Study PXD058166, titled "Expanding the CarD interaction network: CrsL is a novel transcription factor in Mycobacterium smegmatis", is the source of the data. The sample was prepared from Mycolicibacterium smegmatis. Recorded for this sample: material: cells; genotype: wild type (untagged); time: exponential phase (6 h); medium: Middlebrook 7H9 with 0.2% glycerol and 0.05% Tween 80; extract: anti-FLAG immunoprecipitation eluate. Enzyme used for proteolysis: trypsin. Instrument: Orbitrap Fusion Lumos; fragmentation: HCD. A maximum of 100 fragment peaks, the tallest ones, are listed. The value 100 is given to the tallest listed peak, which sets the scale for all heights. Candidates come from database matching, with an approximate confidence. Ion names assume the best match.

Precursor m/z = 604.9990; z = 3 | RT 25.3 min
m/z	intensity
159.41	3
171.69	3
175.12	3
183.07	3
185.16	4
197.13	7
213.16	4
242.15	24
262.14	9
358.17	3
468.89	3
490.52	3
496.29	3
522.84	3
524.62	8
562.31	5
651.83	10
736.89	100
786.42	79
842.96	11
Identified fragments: 175.12 = y1; 185.16 = int. IV-28; 213.16 = int. IV; 242.15 = b3; 496.29 = y4; 524.62 = y14^3; 562.31 = y15^3; 651.83 = y11^2; 736.89 = y13^2; 786.42 = y14^2; 842.96 = y15^2
Assignment: GAIVGLSRYNTNAHLAR
Confidence: highly likely, 90%
Other possibilities: nothing close
PTMs: none | Calculated mass: 1811.9755 Da | Bonds covered: 6 of 16 | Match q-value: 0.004 | Protein: Glycerol kinase (glpK, I7FVN6) | Taxon: Mycolicibacterium smegmatis | Residues whose order the peaks leave open: G1-A2, G5-L6, S7-A13, H14-A16